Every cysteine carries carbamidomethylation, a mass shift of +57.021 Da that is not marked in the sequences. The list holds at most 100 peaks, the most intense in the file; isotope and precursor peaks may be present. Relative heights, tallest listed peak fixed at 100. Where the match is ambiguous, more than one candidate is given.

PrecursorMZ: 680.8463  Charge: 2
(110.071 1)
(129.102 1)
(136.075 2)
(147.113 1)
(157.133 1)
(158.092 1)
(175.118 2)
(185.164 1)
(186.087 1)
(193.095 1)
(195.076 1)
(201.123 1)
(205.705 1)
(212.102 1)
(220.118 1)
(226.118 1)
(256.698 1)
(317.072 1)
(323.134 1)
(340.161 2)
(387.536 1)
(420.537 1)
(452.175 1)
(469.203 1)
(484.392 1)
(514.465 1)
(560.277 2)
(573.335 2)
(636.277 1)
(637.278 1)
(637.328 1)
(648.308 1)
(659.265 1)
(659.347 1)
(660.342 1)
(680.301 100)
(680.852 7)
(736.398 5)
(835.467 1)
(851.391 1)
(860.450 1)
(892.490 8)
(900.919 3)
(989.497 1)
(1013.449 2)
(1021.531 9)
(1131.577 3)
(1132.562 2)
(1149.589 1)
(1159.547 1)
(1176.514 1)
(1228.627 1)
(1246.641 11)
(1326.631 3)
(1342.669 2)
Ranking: {"NPQEGVYNALQK": "almost certain"}
Modifications: none
Molecular formula: C59H93N17O20
Mass error: -0.2 ppm
Share of listed intensity explained: 28%
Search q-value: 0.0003
Protein match: T-cell surface glycoprotein CD3 zeta chain (Cd247, P24161)
Location: 105-116
Taxon: Mus musculus
Residues whose order the peaks leave open: N8-Q11
Matched peaks:
- y1-H2O, 129.102
- Y immonium, 136.075
- y1, 147.113
- int NA-CO, 158.092
- int NA, 186.087
- b2-NH3, 195.076
- b2, 212.102
- int PQ, 226.118
- b3-NH3, 323.134
- b3, 340.161
- b4-NH3, 452.175
- b4, 469.203
- y5, 573.335
- y6, 736.398
- y7, 835.467
- y8, 892.490
- y9, 1021.531
- y10-H2O, 1131.577
- y10-NH3, 1132.562
- y10, 1149.589
- y11-H2O, 1228.627
- y11, 1246.641

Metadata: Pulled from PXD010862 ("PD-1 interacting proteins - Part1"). This sample is of Mus musculus origin. Recorded for this sample: material: CD4+ effector T cells; extract: Strep-Tactin affinity purification of PD-1 complexes. Protease for the digest: trypsin. What were the spectra measured on? Orbitrap Fusion Lumos. Where isotope peaks gave a fragment's charge, it was converted to its singly charged m/z.